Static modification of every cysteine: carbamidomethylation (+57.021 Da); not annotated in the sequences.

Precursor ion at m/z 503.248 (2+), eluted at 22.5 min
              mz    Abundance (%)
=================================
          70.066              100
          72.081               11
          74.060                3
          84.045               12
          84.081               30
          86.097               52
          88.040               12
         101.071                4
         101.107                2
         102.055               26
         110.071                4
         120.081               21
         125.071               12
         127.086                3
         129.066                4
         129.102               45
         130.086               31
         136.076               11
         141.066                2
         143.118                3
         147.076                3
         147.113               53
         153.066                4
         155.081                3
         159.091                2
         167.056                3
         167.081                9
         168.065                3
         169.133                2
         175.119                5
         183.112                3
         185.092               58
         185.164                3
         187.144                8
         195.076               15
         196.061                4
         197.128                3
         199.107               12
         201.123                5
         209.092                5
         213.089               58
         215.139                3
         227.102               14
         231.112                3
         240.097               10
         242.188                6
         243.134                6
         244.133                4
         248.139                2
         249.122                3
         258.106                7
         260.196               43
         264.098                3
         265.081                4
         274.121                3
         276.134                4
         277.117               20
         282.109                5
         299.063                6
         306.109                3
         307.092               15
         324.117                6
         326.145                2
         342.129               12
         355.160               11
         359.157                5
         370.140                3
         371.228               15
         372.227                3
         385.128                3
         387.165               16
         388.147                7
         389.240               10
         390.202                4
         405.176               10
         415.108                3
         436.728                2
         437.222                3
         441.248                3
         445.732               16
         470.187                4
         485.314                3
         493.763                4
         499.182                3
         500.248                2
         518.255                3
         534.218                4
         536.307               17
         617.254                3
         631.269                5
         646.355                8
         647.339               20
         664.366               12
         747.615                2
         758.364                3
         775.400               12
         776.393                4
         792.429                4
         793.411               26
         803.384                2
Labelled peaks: y1 147.113, y2 260.196, y3 389.240, y4 536.307, y5 664.366, y6 793.411, y7++ 445.732, b2 213.089, b3 342.129, b4 470.187, b5 617.254, y1-H2O 129.102, y1-NH3 130.086, y2-H2O 242.188, y3-H2O 371.228, y5-H2O 646.355, y5-NH3 647.339, y6-H2O 775.400, y7-H2O++ 436.728, y7-NH3++ 437.222, b2-H2O 195.076, b3-H2O 324.117, a1 88.040, a2 185.092, int PE-CO 199.107, int PE-H2O 209.092, int EL-CO 215.139, int PE 227.102, int EQ-H2O 240.097, int EL 243.134, int QF-CO 248.139, int FE-CO 249.122, int EQ 258.106, int QF 276.134, int FE 277.117, int PEQ 355.160, int EQF-H2O 387.165, int FEL 390.202, int EQF 405.176, int EQFE 534.218, int PEQFE 631.269, P immonium 70.066, E-H2O immonium 84.045, K-NH3 immonium 84.081, L/I immonium 86.097, Q immonium 101.071, K immonium 101.107, E immonium 102.055, F immonium 120.081
Best match: DPEQFELK (confidence 0.99)
Chemical formula: C45H68N10O16 | Calculated mass: 1004.4815 Da | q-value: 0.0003 | From protein: Small ribosomal subunit protein uS2 (RPS2, Q8IJD4) | Location: 205-212 | Precursor neutral mass: 1004.481 Da

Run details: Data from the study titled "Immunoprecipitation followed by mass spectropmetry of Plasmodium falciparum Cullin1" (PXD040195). The sample was sourced from Plasmodium falciparum 3D7. Recorded for this sample: material: parasite lysate (asexual erythrocytic stages); genotype: GFP-expressing control; treatment: GFP-Trap immunoprecipitation; time: asynchronous culture; medium: RPMI 1640-albumax with human erythrocytes; extract: GFP-Trap eluate, in-gel tryptic digest. The protein sample was treated with trypsin for digestion. These are HCD spectra acquired on Q Exactive HF.